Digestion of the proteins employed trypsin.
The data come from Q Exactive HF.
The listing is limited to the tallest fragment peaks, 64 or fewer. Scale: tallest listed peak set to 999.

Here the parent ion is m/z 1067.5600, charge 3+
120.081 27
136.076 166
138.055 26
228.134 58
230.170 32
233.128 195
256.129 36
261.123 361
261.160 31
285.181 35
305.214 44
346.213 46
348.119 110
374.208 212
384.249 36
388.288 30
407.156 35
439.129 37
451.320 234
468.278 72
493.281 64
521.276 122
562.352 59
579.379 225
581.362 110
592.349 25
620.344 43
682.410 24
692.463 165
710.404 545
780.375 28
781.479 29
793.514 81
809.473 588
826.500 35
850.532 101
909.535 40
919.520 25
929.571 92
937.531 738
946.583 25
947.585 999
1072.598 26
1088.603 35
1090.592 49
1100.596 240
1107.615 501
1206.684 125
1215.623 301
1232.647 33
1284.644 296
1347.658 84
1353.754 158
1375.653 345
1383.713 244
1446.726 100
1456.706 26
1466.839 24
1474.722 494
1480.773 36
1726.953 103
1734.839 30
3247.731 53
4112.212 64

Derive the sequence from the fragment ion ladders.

The precursor sits at m/z 1067.5600 with charge 3+, so the neutral mass is 3199.658 Da.

y series, C-terminal residue first, counted from water plus a proton (19.018):
y1 451.320: +432.302 = K(+304.21)
y2 579.379: +128.059 = Q
y3 692.463: +113.084 = L/I
y4 793.514: +101.051 = T
y5 850.532: +57.018 = G
y6 947.585: +97.053 = P
y7 1107.615: +160.030 = C(+57.02)
y8 1206.684: +99.069 = V
y9 1353.754: +147.070 = F
y10 1466.839: +113.085 = L/I
y12 1726.953: +260.114 = possibly L/I + M(+15.99), or P + Y (order not shown)
Delta (MH+ - last y): 1473.71 = a gap that this step does not resolve

b series, N-terminal end first, starting from the mass of a proton (1.007):
b1 468.278: +467.271 = Y with the terminal +304.21
b2 581.362: +113.084 = L/I
b3 710.404: +129.042 = E
b4 809.473: +99.069 = V
b5 937.531: +128.058 = Q
b6 1100.596: +163.065 = Y
b7 1215.623: +115.027 = D
b8 1375.653: +160.030 = C(+57.02)
b9 1474.722: +99.069 = V
b11 1734.839: +260.117 = possibly L/I + M(+15.99), or P + Y (order not shown)

Combined: [+304.2071]-YLEVQYDC[+57.0215]V<gap 260.117>LFVC[+57.0215]PGTLQK[+304.2071]. These steps give only the mass of each gap. L = Leu or Ile.

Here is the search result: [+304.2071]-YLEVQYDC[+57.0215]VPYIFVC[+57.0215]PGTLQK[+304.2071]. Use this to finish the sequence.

- PY: calculated 260.116, observed 260.117
Peptide mass: 3199.658 Da (calculated).

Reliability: high, 99%
Fragment ions:
120.081	Imm-F
136.076	Imm-Y
228.134	int(VQ)
233.128	int(PY-CO)
256.129	int(PGT)
261.123	int(PY)
261.160	int(IF)
305.214	intact tag
374.208	int(PYI)
407.156	int(QYD)
439.129	int(YDC[+57.0215])
451.320	y1
468.278	b1
521.276	int(PYIF)
562.352	y2-NH3
579.379	y2
581.362	b2
620.344	int(PYIFV)
682.410	a3
692.463	y3
710.404	b3
780.375	int(PYIFVC[+57.0215])
781.479	a4
793.514	y4
809.473	b4
850.532	y5
909.535	a5
919.520	b5-H2O
929.571	y6-H2O
937.531	b5
947.585	y6
1072.598	a6
1090.592	y7-NH3
1100.596	b6
1107.615	y7
1206.684	y8
1215.623	b7
1347.658	a8
1353.754	y9
1375.653	b8
1446.726	a9
1456.706	b9-H2O
1466.839	y10
1474.722	b9
1726.953	y12
1734.839	b11